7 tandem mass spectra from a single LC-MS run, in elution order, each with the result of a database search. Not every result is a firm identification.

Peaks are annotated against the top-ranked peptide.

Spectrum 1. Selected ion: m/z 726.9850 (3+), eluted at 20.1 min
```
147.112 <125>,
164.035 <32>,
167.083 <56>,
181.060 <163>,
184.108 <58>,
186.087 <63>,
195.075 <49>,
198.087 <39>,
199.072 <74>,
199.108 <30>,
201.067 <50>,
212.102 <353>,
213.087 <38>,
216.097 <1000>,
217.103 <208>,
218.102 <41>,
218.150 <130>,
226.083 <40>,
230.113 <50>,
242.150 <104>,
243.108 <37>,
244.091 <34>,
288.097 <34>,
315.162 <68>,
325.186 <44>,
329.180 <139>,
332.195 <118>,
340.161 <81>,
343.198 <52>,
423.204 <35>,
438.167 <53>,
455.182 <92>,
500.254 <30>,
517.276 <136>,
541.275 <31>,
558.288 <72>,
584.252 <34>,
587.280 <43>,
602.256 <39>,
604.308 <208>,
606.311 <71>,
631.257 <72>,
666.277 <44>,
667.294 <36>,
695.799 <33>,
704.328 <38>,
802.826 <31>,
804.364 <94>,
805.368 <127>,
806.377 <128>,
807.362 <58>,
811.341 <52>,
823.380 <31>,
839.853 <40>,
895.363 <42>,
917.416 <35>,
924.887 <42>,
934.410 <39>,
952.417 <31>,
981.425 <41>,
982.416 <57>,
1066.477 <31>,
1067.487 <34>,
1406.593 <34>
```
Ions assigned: 147.112 -> y_1 +K | 218.150 -> y_2 +A | 332.195 -> y_3 +N | 517.276 -> y_5 +GQ | 604.308 -> y_6 +S | 811.341 -> y_14²⁺ | 982.416 -> y_17²⁺ +IQT | 216.097 -> b_2 +SQ | 329.180 -> b_3 +I | 558.288 -> b_5 +QT | 315.162 -> y_3-NH3 | 500.254 -> y_5-NH3 | 587.280 -> y_6-NH3 | 802.826 -> y_14-NH3²⁺ | 198.087 -> b_2-H2O | 199.072 -> b_2-NH3 | 184.108 -> PN-CO internal | 186.087 -> GQ internal | 199.108 -> TP internal | 212.102 -> PN internal | 230.113 -> QT internal | 242.150 -> QI internal | 243.108 -> NQ internal | 325.186 -> IQT-H2O internal | 340.161 -> PNQ internal | 343.198 -> IQT internal
ID: SQIQTPNPNQDQWSGQNAK with a calcium ion in place of two protons (+37.947 Da) (unlocalised)
Probability: 0.40
Runners-up: another sequence or form 0.60
Measured neutral mass: 2177.933 Da

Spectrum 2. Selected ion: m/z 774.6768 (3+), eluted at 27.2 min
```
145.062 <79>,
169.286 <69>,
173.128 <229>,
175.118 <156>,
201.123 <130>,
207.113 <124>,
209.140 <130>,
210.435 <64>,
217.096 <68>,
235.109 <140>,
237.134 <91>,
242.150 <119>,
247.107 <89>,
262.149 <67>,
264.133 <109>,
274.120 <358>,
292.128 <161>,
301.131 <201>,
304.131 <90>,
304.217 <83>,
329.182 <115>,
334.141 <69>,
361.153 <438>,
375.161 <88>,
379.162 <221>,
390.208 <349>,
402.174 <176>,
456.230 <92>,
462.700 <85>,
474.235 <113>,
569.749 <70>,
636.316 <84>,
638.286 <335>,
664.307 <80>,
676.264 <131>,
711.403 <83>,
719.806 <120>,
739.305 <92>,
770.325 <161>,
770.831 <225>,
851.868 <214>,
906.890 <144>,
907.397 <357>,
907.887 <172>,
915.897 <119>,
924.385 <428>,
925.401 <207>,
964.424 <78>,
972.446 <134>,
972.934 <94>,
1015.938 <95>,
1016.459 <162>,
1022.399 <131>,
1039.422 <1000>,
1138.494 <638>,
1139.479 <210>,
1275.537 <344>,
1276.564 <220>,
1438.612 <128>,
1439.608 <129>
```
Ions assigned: 175.118 -> y_1 +R | 262.149 -> y_2 +S | 390.208 -> y_3 +Q | 739.305 -> y_6 +D(-18.01)HD | 924.385 -> y_8 +AN | 462.700 -> y_8²⁺ | 1039.422 -> y_9 +D | 1138.494 -> y_10 +V | 569.749 -> y_10²⁺ | 1275.537 -> y_11 +H | 638.286 -> y_11²⁺ | 1438.612 -> y_12 +Y | 719.806 -> y_12²⁺ | 770.325 -> y_13²⁺ +T | 851.868 -> y_14²⁺ +Y | 915.897 -> y_15²⁺ +Q | 972.446 -> y_16²⁺ +I | 1015.938 -> y_17²⁺ +S | 145.062 -> b_2 +GS | 292.128 -> b_3 +F | 379.162 -> b_4 +S | 1022.399 -> y_9-NH3 | 906.890 -> y_15-H2O²⁺ | 907.397 -> y_15-NH3²⁺ | 274.120 -> b_3-H2O | 361.153 -> b_4-H2O | 474.235 -> b_5-H2O | 264.133 -> a_3 | 173.128 -> SI-CO internal | 201.123 -> SI internal | 207.113 -> SF-CO internal | 209.140 -> HV-CO internal | 217.096 -> SF-H2O internal | 235.109 -> SF internal | 237.134 -> HV internal | 242.150 -> IQ internal | 301.131 -> YH internal | 329.182 -> SIQ internal | 402.174 -> TYH internal | 770.831 -> y_13²⁺ 13C | 1439.608 -> y_12 13C
ID: GSFSIQYTYHVDAND(-18.01)HDQSR
Probability: 0.45
Runners-up: GSFSIQYTYHVDANDHD(-18.01)QSR 0.45
Same sequence; the site is what is uncertain.
Measured neutral mass: 2321.009 Da

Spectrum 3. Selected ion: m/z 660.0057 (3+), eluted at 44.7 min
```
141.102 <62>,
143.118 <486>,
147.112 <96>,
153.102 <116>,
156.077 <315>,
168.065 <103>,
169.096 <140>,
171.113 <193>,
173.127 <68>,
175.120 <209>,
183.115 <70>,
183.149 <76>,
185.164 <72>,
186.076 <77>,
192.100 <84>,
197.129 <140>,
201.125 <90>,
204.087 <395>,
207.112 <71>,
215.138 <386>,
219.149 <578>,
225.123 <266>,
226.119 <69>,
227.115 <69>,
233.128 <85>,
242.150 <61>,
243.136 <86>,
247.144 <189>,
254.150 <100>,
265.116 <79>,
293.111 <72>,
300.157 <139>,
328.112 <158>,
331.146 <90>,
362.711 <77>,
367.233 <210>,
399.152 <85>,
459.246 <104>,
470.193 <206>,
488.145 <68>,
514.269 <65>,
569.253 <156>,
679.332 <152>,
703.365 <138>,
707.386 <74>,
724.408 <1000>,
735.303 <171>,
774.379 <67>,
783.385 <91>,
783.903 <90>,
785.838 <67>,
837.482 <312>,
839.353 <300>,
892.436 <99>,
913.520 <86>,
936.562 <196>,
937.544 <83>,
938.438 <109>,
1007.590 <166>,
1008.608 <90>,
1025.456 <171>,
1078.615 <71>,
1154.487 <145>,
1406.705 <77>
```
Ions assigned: 175.120 -> y_1 +R | 514.269 -> y_4 +KN(-17.03)N | 724.408 -> y_6 +PI | 362.711 -> y_6²⁺ | 837.482 -> y_7 +I | 936.562 -> y_8 +V | 1007.590 -> y_9 +A | 1078.615 -> y_10 +A | 703.365 -> y_13²⁺ +PDD | 783.385 -> y_14²⁺ +C(+57.02) | 243.136 -> b_2 +EL | 300.157 -> b_3 +G | 707.386 -> y_6-NH3 | 774.379 -> y_14-H2O²⁺ | 225.123 -> b_2-H2O | 215.138 -> a_2 | 242.150 -> AAV internal | 328.112 -> PDD internal | 399.152 -> PDDA internal | 488.145 -> C(+57.02)PDD internal | 569.253 -> PDDAAV internal
ID: ELGIC(+57.02)PDDAAVIPIKN(-17.03)NR
Probability: 0.35
Runners-up: ELGIC(+57.02)PDDAAVIPIKNN(-17.03)R 0.35; another sequence or form 0.30
Same sequence; the site is what is uncertain.
Measured neutral mass: 1976.995 Da

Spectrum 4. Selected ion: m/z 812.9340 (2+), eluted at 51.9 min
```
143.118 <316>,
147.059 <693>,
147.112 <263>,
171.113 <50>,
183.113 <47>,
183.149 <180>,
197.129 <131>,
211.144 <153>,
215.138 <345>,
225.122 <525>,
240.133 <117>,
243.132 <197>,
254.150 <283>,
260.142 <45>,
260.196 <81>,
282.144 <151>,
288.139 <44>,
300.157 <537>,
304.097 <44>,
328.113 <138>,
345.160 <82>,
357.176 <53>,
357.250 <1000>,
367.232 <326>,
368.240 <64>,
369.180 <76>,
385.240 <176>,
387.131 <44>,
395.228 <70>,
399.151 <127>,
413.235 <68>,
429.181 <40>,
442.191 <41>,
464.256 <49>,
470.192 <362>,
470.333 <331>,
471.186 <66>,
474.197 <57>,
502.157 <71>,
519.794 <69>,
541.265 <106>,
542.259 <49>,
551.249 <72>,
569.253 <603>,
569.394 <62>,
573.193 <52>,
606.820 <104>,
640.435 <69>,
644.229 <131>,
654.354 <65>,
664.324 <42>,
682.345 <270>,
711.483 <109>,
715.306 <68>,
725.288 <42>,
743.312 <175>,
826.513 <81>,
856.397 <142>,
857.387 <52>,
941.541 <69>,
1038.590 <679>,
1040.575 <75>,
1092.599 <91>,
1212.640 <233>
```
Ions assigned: 147.112 -> y_1 +K | 260.196 -> y_2 +I | 357.250 -> y_3 +P | 470.333 -> y_4 +I | 569.394 -> y_5 +V | 640.435 -> y_6 +A | 711.483 -> y_7 +A | 826.513 -> y_8 +D | 941.541 -> y_9 +D | 1038.590 -> y_10 +P | 519.794 -> y_10²⁺ | 1212.640 -> y_11 +C(+71.04) | 606.820 -> y_11²⁺ | 243.132 -> b_2 +EL | 300.157 -> b_3 +G | 413.235 -> b_4 +I | 654.354 -> y_12-H2O²⁺ | 225.122 -> b_2-H2O | 282.144 -> b_3-H2O | 395.228 -> b_4-H2O | 215.138 -> a_2 | 143.118 -> LG-CO internal | 171.113 -> LG internal | 183.149 -> IP-CO internal | 211.144 -> IP internal | 260.142 -> IC(+71.04)-CO internal | 288.139 -> IC(+71.04) internal | 328.113 -> PDD internal | 345.160 -> GIC(+71.04) internal | 357.176 -> DAAV internal | 387.131 -> C(+71.04)PD internal | 399.151 -> PDDA internal | 470.192 -> PDDAA internal | 502.157 -> C(+71.04)PDD internal | 569.253 -> PDDAAV internal
ID: ELGIC(+71.04)PDDAAVIPIK
Probability: 0.90
Chemical formula: C72H121N17O23S
Measured neutral mass: 1623.853 Da

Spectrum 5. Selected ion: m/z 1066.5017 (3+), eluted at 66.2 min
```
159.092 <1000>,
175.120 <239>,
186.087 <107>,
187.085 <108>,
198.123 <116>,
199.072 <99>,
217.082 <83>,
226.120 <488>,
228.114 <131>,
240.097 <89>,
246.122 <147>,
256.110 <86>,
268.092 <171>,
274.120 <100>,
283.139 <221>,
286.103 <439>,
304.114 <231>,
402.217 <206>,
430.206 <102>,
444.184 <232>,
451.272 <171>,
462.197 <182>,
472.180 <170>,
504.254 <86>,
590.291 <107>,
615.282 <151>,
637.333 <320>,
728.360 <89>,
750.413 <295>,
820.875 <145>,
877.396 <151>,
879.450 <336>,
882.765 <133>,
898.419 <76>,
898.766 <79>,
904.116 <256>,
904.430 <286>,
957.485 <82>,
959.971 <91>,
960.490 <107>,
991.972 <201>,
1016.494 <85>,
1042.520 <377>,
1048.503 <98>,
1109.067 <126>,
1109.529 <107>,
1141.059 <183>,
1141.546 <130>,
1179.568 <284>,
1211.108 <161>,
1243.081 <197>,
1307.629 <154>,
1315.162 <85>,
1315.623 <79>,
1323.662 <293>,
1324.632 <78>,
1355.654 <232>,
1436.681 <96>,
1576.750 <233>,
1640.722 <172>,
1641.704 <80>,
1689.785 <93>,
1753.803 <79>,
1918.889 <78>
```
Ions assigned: none made
ID: unknown
Measured neutral mass: 3196.483 Da

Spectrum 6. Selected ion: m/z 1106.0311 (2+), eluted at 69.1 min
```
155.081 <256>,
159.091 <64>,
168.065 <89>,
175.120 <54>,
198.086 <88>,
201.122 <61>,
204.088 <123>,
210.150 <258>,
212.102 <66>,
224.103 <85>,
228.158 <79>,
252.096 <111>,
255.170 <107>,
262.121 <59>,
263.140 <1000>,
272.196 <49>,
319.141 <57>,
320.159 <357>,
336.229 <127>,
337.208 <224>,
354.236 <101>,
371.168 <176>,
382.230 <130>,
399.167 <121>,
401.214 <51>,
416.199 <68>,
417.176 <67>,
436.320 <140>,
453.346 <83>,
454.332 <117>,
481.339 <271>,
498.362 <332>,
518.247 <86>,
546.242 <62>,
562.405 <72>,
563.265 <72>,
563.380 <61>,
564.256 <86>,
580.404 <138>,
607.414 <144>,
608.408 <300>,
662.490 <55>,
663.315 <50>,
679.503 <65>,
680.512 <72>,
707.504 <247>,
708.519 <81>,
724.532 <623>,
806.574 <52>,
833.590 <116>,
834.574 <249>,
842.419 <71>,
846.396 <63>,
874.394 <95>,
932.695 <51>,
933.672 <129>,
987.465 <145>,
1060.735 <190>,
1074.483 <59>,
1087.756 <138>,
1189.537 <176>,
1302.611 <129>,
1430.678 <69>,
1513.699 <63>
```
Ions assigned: 263.140 -> y_2 +PF | 320.159 -> y_3 +G | 874.394 -> b_8 | 987.465 -> b_9 +L | 1074.483 -> b_10 +S | 1189.537 -> b_11 +D | 1302.611 -> b_12 +I | 1430.678 -> b_13 +Q | 417.176 -> y_4-NH3 | 564.256 -> y_5-NH3 | 663.315 -> y_6-NH3 | 198.086 -> b_3-H2O | 1513.699 -> b_14-H2O | 846.396 -> a_8 | 319.141 -> FNG internal
ID: GSAVC(+57.02)VYHLSDIQTVFNGPF
Probability: 0.90
Chemical formula: C100H147N25O30S
Measured neutral mass: 2210.048 Da

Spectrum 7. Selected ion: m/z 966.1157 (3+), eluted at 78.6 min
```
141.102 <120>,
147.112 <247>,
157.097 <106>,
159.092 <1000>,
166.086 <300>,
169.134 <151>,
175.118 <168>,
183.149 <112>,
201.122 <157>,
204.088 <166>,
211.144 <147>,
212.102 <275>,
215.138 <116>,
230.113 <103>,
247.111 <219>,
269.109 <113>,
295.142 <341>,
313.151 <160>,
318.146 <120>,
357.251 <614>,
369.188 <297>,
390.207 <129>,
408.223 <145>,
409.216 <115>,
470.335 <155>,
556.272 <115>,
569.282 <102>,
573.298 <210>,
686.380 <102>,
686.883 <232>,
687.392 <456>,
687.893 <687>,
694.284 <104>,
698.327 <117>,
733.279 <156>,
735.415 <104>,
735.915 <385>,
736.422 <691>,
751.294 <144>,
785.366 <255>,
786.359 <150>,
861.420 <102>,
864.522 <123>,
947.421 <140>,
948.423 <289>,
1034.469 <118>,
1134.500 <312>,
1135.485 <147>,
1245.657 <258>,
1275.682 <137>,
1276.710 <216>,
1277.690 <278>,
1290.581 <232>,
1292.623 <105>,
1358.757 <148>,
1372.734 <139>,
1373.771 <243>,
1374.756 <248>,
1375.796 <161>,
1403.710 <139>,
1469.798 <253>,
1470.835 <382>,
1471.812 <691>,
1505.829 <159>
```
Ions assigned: 147.112 -> y_1 +K | 569.282 -> y_5 | 698.327 -> y_6 +E | 785.366 -> y_7 +S | 948.423 -> y_8 +Y | 1134.500 -> y_9 +W | 1290.581 -> y_11 +GV | 1403.710 -> y_12 +I | 269.109 -> b_2 +MH | 751.294 -> b_6 | 947.421 -> b_8 +PV | 733.279 -> b_6-H2O | 159.092 -> immonium W
ID: MHMTSYPVSWSSVIGVWYSESTSFK
Probability: 0.90
Chemical formula: C133H190N30O39S2
Measured neutral mass: 2895.325 Da

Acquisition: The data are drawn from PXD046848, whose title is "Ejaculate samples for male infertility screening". The sample is from Homo sapiens. The study compares the proteome of whole ejaculate with the proteomes of seminal plasma and spermatozoa separated from the same ejaculate. The aim is to judge whether ejaculate can serve as a simple specimen for protein markers of male fertility. Semen came from three healthy normozoospermic fertile donors; each fraction was measured by label-free shotgun proteomics with technical replicate injections. Recorded for this sample: material: seminal plasma; clinical group: healthy normozoospermic fertile. Protease: trypsin. Run on Q Exactive HF.